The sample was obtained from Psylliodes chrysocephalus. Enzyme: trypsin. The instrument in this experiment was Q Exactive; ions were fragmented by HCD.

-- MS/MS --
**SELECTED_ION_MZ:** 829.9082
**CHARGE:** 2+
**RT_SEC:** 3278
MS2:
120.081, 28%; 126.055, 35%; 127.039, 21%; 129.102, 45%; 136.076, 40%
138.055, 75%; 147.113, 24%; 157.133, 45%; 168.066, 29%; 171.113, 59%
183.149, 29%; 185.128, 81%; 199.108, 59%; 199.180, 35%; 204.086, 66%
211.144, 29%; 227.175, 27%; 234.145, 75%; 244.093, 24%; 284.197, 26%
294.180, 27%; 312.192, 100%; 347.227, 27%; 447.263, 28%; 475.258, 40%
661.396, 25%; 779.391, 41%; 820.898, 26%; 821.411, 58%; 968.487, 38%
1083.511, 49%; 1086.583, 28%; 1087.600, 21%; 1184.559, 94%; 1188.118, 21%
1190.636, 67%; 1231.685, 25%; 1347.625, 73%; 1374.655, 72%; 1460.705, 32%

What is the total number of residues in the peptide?
A total of 15 residues.

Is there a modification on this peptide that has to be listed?
Yes, the peptide carries carbamidomethylation on C8.

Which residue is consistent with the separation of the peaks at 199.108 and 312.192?
The residue matching the gap of 113.084 is leucine or isoleucine (L/I), residue mass 113.084.

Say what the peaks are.
  147.113 y1 +K
  234.145 y2 +S
  347.227 y3 +I
  661.396 y7
  821.411 y8 +C[+57.0215]
  968.487 y9 +F
  1083.511 y10 +D
  1184.559 y11 +T
  1347.625 y12 +Y
  1460.705 y13 +L
  779.391 y14²⁺ +P
  199.108 b2 +TP
  312.192 b3 +L
  475.258 b4 +Y
  129.102 y1-H2O
  294.180 b3-H2O
  171.113 a2
  284.197 a3
  447.263 a4
  820.898 parent-H2O²⁺
  183.149 internal PL-CO
  199.180 internal LI-CO
  211.144 internal PL
  227.175 internal LI
  120.081 imm(F)
  136.076 imm(Y)

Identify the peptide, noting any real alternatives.
#1 TPLYTDFC[+57.0215]GGSLISK: 0.99

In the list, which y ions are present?
y1, y2, y3, y7, y8, y9, y10, y11, y12, y13 and y14.

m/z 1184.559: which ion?
That's y11 at m/z 1184.559, in other words the last 11 residues (TDFCGGSLISK), charge 1+.

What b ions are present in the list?
b2, b3 and b4.